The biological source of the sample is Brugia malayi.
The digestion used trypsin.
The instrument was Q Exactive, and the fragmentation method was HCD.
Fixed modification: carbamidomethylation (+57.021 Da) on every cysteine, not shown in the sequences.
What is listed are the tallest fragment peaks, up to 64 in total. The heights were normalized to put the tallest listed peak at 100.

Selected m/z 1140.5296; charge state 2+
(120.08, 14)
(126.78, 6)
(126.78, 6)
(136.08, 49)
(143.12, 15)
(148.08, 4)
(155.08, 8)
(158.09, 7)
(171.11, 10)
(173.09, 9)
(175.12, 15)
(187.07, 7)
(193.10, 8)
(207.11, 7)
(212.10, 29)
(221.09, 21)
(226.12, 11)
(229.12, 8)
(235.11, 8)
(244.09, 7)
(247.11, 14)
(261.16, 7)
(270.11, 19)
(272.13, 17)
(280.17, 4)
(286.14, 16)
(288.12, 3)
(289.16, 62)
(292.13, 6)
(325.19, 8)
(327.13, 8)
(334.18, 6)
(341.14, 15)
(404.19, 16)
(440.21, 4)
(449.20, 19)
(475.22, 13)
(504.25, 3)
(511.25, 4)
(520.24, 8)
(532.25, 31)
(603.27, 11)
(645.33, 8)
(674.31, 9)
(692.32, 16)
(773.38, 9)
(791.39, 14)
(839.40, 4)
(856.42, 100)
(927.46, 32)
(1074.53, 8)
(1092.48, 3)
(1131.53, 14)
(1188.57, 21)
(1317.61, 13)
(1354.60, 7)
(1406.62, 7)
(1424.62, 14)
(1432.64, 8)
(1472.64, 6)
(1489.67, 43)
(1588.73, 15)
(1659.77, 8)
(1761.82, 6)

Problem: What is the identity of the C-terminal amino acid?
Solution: Arginine, i.e. R.

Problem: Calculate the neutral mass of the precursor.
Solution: A neutral mass of 2279.045 Da follows from (m/z − 1.00728) × 2.

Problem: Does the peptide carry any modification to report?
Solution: The answer is no.

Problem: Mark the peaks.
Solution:
y1	175.12
y2	289.16
y3	404.19
y4	532.25
y5	645.33
y7	856.42
y8	927.46
y9	1074.53
y11	1188.57
y12	1317.61
y13	1432.64
y14	1489.67
y15	1588.73
y16	1659.77
b2	221.09
b3	334.18
b4	449.20
b5	520.24
b7	692.32
b8	791.39
b11	1092.48
b15	1424.62
y1-NH3	158.09
y2-NH3	272.13
y7-NH3	839.40
y14-NH3	1472.64
b6-H2O	603.27
b7-H2O	674.31
b8-H2O	773.38
b15-H2O	1406.62
a2	193.10
precursor-H2O++	1131.53
int. GL-CO	143.12
int. AT-H2O	155.08
int. GL	171.11
int. AT	173.09
int. DA	187.07
int. PN	212.10
int. LD	229.12
int. QD	244.09
int. DAT-H2O	270.11
int. GLD	286.14
int. DAT	288.12
int. PNI	325.19
immonium F	120.08
immonium Y	136.08

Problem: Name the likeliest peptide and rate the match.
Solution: YGLDATAVGDEGGFAPNIQDNR, confident

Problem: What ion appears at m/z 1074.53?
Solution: Ion y9 is the peak at m/z 1074.53: the last 9 residues (FAPNIQDNR), charge 1+.

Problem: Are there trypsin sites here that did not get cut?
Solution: The peptide contains none.

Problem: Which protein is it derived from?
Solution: Enolase (W5XWA0), residues 200 to 221 (shared; other genes: 3).